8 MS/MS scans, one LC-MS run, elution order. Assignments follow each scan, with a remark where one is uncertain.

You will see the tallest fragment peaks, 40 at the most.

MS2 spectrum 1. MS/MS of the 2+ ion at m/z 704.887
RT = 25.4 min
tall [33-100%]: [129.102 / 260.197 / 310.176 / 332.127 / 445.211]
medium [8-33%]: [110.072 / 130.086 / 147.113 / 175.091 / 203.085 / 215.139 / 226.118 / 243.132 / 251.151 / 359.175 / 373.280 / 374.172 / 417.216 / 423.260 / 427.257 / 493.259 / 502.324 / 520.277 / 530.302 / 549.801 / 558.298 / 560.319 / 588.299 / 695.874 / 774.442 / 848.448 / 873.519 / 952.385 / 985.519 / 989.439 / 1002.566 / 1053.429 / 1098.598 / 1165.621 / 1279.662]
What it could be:
1. KNYEVTIHLYK with an M+1 precursor | 0.99
PTMs: none
Cleavages seen: 9 of 10
Peak identities: y1-H2O (129.102) | y2 (310.176) | b8²⁺ (493.259) | y1 (147.113) | y9 (1165.621) | y4 (560.319) | y10 (1279.662) | precursor-NH3²⁺ (695.874) | H immonium (110.072) | y3 (423.260) | y7 (873.519) | b7 (848.448) | y6 (774.442) | b2-NH3 (226.118) | b9²⁺ (549.801) | b8 (985.519) | y8 (1002.566) | b9 (1098.598) | y1-NH3 (130.086)

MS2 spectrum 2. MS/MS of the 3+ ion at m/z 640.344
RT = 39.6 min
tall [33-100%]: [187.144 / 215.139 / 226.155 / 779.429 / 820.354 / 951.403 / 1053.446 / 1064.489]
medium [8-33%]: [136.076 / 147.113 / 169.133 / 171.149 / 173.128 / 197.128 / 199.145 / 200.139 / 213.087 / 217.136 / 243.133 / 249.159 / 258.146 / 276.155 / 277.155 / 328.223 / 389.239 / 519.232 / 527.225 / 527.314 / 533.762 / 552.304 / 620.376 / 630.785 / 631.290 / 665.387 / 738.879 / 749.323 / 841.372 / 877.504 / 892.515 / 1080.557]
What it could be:
1. EIAKPVC(cam)NNLNIYLEK with an M+1 precursor | 0.99
PTMs: carbamidomethylation on C7
Cleavages seen: 9 of 15
Peak identities: a2 (215.139) | y6 (779.429) | Y immonium (136.076) | y4 (552.304) | b6-H2O (620.376) | y3 (389.239) | y1 (147.113) | y5 (665.387) | y12²⁺ (738.879) | y7 (892.515) | b2 (243.133) | y2-H2O (258.146) | y2 (276.155)

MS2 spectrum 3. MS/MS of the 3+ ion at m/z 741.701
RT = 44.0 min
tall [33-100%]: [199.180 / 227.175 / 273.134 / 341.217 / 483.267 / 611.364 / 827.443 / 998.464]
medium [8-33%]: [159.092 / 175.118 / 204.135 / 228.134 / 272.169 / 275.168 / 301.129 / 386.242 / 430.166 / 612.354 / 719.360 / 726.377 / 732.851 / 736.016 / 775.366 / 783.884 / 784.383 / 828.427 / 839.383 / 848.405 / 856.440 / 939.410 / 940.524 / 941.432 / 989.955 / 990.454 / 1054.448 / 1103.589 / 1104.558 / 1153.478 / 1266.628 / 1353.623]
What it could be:
1. IINWEEGNYYITDKPNPR with an M+1 precursor | 0.99
PTMs: none
Cleavages seen: 14 of 17
Peak identities: a2 (199.180) | b2 (227.175) | y5 (611.364) | y4 (483.267) | y7 (827.443) | y16²⁺ (998.464) | NW-CO internal (273.134) | b3 (341.217) | y14²⁺ (848.405) | y13²⁺+i (784.383) | y13²⁺ (783.884) | y12²⁺ (719.360) | y15²⁺ (941.432) | y9 (1103.589) | y8 (940.524) | y16-NH3²⁺+i (990.454) | NW internal (301.129) | IN internal (228.134) | W immonium (159.092) | y10 (1266.628) | y16-NH3²⁺ (989.955) | y6 (726.377) | y14-H2O²⁺ (839.383) | y2 (272.169) | y1 (175.118) | b8-NH3 (939.410) | y13-NH3²⁺ (775.366)

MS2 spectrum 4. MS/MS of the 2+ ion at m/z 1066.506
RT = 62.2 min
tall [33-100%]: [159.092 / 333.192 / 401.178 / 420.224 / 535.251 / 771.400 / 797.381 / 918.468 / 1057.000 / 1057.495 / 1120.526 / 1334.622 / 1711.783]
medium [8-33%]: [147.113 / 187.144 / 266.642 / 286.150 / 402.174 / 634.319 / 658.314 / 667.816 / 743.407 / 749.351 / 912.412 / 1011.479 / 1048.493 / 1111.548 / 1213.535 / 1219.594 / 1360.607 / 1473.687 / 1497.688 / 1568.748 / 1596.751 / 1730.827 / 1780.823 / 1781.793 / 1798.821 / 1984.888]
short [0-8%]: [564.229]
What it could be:
1. REDGTVIFSDVDYVDSWK with an M+1 precursor | 0.99
PTMs: none
Cleavages seen: 13 of 17
Peak identities: b3 (401.178) | y3 (420.224) | b12 (1334.622) | precursor-NH3²⁺ (1057.495) | b15 (1711.783) | W immonium (159.092) | y2 (333.192) | b10 (1120.526) | y4 (535.251) | y6 (797.381) | b7 (771.400) | precursor-H2O²⁺ (1057.000) | b8 (918.468) | y1 (147.113) | b6 (658.314) | b16 (1798.821) | y8 (1011.479) | b14 (1596.751) | y15 (1730.827) | y5 (634.319) | y11 (1360.607) | b13 (1497.688) | b11 (1219.594) | y7 (912.412) | y10 (1213.535) | b16-NH3 (1781.793) | a14 (1568.748) | y12 (1473.687) | b2 (286.150) | b17 (1984.888) | b12²⁺ (667.816) | b13²⁺ (749.351) | a7 (743.407)

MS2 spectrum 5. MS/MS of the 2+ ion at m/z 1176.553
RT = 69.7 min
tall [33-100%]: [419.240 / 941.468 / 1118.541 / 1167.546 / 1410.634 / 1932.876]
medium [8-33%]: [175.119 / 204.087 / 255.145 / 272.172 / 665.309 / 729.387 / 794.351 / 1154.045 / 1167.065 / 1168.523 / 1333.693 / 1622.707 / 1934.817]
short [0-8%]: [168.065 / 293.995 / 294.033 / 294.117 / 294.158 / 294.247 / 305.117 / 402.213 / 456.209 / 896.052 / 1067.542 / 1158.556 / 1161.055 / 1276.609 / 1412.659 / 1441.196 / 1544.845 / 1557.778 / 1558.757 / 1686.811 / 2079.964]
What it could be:
1. DASVTVRPDWSTIEEMDFPR with an M+1 precursor | 0.90
PTMs: none
Cleavages seen: 8 of 19
Peak identities: y3 (419.240) | b9 (941.468) | y19²⁺ (1118.541) | b17 (1932.876) | precursor-NH3²⁺ (1167.546) | y11 (1410.634) | y5 (665.309) | b7 (729.387) | y2-NH3 (255.145) | y13 (1622.707) | y1 (175.119) | y2 (272.172) | y6 (794.351) | b15 (1686.811) | b5-H2O (456.209) | y3-NH3 (402.213)

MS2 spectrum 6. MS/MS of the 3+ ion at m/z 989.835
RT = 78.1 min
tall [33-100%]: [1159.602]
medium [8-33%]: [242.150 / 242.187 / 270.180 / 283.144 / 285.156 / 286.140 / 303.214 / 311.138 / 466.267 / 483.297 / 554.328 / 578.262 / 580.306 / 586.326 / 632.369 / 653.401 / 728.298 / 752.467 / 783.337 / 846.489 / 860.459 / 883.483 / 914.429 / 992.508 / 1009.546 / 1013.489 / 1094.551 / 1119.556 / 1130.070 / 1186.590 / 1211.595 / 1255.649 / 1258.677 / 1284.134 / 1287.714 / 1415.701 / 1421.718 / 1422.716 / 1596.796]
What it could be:
1. GIAQIAVVMGSC(cam)TAGGAYVPAMADESVIVK with an M+2 precursor | 0.90
PTMs: carbamidomethylation on C12
Cleavages seen: 10 of 29
Peak identities: y11 (1159.602) | y11²⁺ (580.306) | b11-H2O (1009.546) | b7 (653.401) | b8 (752.467) | y12 (1258.677) | b5 (483.297) | AVV internal (270.180) | y8 (860.459) | y13+i (1422.716) | b6 (554.328) | y13 (1421.718) | b5-NH3 (466.267) | b3 (242.150) | y20²⁺ (1013.489)

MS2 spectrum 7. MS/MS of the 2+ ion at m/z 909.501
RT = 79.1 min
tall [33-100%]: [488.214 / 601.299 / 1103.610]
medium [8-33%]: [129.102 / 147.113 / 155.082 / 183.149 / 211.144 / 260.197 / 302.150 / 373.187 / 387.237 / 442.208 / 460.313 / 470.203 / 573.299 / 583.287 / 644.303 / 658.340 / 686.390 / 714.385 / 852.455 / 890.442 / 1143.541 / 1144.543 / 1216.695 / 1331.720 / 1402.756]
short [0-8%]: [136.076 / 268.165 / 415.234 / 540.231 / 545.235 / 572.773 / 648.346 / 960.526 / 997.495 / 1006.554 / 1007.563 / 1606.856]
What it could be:
1. IPGFADIPGEFNVSILK with an M+1 precursor | 0.99
PTMs: none
Cleavages seen: 12 of 16
Peak identities: y10 (1103.610) | b6 (601.299) | PGFAD internal (488.214) | b7 (714.385) | PGFA internal (373.187) | y16²⁺ (852.455) | PGF internal (302.150) | a7 (686.390) | y2 (260.197) | a4 (387.237) | y11 (1216.695) | y4 (460.313) | y12 (1331.720) | PG internal (155.082) | PGEFNV internal (644.303) | a2 (183.149) | y13 (1402.756) | b6-H2O (583.287) | y1 (147.113) | y1-H2O (129.102) | b2 (211.144) | a6 (573.299) | y15 (1606.856) | b4 (415.234) | y9+i (1007.563) | b3 (268.165) | y9 (1006.554) | PGEFN internal (545.235) | b10 (997.495)

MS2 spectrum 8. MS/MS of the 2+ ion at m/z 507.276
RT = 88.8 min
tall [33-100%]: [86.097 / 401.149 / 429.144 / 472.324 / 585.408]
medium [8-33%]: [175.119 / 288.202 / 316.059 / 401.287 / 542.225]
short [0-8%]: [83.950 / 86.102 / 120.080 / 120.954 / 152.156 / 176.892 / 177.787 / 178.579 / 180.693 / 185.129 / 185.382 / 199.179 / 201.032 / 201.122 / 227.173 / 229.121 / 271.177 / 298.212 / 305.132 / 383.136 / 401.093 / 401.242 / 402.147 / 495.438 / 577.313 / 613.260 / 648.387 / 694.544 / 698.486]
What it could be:
1. C(pyrocam)GDILALLR | 0.75
Peak identities: L/I immonium (86.097) | y4 (472.324) | y5 (585.408) | a4 (401.149) | b4 (429.144) | y3 (401.287) | y2 (288.202) | y1 (175.119) | b3 (316.059) | b5 (542.225) | b6 (613.260) | IL-CO internal (199.179) | y2-NH3 (271.177) | ILA internal (298.212) | y6 (698.486) | LA internal (185.129) | IL internal (227.173) | b2 (201.032)

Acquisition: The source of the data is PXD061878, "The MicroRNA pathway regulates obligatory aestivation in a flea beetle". The sample derives from Psylliodes chrysocephalus. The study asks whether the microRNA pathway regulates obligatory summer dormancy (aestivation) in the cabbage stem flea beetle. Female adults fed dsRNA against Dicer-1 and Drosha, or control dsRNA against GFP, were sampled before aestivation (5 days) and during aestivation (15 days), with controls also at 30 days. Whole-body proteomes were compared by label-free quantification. Sample details: material: whole body, adult females (pool of 4). The enzyme used for digestion was trypsin. Instrument: Q Exactive, HCD.